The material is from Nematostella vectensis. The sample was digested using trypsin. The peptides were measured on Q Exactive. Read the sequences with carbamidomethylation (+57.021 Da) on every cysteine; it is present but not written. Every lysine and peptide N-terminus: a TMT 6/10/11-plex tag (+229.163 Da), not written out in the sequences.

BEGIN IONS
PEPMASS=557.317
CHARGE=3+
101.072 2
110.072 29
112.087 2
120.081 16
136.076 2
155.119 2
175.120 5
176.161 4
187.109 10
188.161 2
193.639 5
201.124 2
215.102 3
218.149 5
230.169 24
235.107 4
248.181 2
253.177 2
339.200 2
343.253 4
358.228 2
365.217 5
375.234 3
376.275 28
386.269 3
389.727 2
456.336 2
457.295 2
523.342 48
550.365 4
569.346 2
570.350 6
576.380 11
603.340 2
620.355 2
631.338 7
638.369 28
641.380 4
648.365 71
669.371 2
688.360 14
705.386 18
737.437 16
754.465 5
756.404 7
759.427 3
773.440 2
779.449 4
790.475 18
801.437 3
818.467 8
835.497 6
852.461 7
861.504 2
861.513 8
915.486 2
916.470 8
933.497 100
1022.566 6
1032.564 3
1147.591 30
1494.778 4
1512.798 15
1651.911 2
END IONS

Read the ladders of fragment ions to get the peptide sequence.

The precursor at m/z 557.317 with charge 3+ has a neutral mass of 1668.929 Da.

Reading the y ions from the C-terminus, with water plus a proton (19.018) as the start:
y1 376.275: +357.257 = K(+229.16)
y2 523.342: +147.067 = F
y3 638.369: +115.027 = D
y4 737.437: +99.068 = V
y5 852.461: +115.024 = D
y7 1022.566: +170.105 = a gap, perhaps A + V, or G + L/I
Intact peptide (MH+) less the final y ion: 647.37 = a gap that this step does not resolve

b series, reading in from the N-terminus, initial value a proton (1.007):
b1 386.269: +385.262 = R with the terminal +229.16
b3 648.365: +262.096 = a gap, perhaps D + F, or M + M
b4 705.386: +57.021 = G
b5 818.467: +113.081 = L/I
b6 933.497: +115.030 = D
b7 1032.564: +99.067 = V
b8 1147.591: +115.027 = D
Delta mass, final b ion to full peptide (MH+ minus water): 504.33 = a gap, perhaps F + K(+229.16)

What the steps support is R[262.096]GLDVDFK; they leave the rest open. Any L could be I.

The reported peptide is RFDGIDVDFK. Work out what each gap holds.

262.096 = FD (calculated 262.095)
The whole peptide comes to 1668.924 Da, against 1668.929 measured.

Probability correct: 0.99
Fragment assignments: 933.50 [b6]; 648.37 [b3]; 523.34 [y2]; 1147.59 [b8]; 638.37 [y3]; 376.28 [y1]; 230.17 [cleaved tag]; 790.48 [a5]; 705.39 [b4]; 737.44 [y4]; 120.08 [imm. F]; 688.36 [b4-NH3]; 187.11 [int DV-CO]; 916.47 [b6-NH3]; 818.47 [b5]; 631.34 [b3-NH3]; 852.46 [y5]; 1022.57 [y7]; 193.64 [b1^2]; 215.10 [int DV]; 1032.56 [b7]; 386.27 [b1]; 801.44 [b5-NH3]; 915.49 [b6-H2O]; 112.09 [imm. R-NH3]; 620.36 [y3-H2O]